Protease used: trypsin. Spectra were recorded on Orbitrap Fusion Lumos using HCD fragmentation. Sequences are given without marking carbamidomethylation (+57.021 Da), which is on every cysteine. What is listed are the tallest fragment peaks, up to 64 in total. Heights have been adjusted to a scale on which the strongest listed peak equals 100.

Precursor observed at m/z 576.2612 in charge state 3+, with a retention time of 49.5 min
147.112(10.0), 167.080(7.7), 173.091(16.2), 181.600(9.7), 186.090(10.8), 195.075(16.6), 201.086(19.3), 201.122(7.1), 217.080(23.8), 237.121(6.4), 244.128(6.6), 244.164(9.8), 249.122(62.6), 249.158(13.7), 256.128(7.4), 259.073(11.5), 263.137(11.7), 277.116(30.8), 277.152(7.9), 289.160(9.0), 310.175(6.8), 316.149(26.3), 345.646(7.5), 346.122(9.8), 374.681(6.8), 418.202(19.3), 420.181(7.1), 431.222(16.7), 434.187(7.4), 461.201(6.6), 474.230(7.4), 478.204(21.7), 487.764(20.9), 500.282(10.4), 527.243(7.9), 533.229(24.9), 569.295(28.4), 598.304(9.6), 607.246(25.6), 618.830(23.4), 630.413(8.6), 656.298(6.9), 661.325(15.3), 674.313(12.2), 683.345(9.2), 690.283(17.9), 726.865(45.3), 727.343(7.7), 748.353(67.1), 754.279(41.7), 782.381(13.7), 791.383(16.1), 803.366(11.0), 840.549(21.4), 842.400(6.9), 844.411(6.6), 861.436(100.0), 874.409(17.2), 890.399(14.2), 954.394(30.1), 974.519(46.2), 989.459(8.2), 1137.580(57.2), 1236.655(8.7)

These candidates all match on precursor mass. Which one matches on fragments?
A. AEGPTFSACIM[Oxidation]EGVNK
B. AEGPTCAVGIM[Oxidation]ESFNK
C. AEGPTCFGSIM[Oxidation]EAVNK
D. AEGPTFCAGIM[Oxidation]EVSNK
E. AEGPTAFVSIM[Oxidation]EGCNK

Which one? E, AEGPTAFVSIM[Oxidation]EGCNK. Compare the matched b and y ions: 2 for A, 2 for B, 2 for C, 2 for D and 9 for E.

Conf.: confident, 99%
Assigned peaks:
y6	754.28
y8	954.39
y5	607.25
y4	478.20
b2	201.09
y6-CH4SO	690.28
a2	173.09
y8-CH4SO	890.40
b7	674.31
y7-CH4SO	803.37
y1	147.11
y9-CH4SO	989.46
b6	527.24
y7^2	434.19
b7-H2O	656.30
b9-H2O	842.40
y2-NH3	244.13